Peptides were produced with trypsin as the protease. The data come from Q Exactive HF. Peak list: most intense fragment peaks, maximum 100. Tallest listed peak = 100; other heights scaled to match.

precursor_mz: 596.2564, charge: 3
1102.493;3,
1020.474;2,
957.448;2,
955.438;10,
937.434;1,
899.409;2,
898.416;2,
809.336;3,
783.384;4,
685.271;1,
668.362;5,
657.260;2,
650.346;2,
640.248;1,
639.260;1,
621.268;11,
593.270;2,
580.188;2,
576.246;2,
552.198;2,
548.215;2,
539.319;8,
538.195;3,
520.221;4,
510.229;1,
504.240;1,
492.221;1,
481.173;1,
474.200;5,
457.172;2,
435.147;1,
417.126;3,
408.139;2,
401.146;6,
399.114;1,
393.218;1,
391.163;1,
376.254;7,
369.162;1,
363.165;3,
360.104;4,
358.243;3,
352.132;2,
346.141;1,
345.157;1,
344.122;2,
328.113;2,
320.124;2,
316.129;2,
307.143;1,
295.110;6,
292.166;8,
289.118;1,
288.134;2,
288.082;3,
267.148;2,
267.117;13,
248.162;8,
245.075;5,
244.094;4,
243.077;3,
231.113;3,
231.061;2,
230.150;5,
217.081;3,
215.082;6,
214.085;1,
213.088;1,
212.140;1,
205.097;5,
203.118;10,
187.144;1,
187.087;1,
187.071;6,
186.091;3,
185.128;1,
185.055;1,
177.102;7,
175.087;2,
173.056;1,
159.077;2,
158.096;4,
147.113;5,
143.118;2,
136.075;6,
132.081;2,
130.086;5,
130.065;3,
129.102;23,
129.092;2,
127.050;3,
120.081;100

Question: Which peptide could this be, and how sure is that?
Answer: M[Oxidation]FGEGFFGDDEYKTK
Chance of being right: 99%

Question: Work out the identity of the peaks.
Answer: 120.081 = imm F; 129.102 = y1-18; 267.117 = a2; 621.268 = b6-64; 955.438 = y8; 248.162 = y2; 292.166 = internal YK; 539.319 = y4; 376.254 = y3; 177.102 = internal FG-28; 295.110 = b2; 136.075 = imm Y; 187.071 = internal GE; 147.113 = y1; 245.075 = internal DE; 205.097 = internal FG; 668.362 = y5; 130.086 = y1-17; 474.200 = b5-64; 230.150 = y2-18; 244.094 = internal GEG; 783.384 = y6; 360.104 = internal DDE; 288.082 = internal GDD; 1102.493 = y9; 417.126 = internal GDDE; 358.243 = y3-18; 231.113 = b2-64; 538.195 = b5; 217.081 = internal DE-28; 320.124 = internal FGD; 352.132 = b3; 288.134 = b3-64; 898.416 = y7; 231.061 = internal DD; 408.139 = internal DEY; 159.077 = internal GE-28; 650.346 = y5-18; 685.271 = b6; 391.163 = internal FGEG; 173.056 = internal GD; 481.173 = b4; 937.434 = y8-18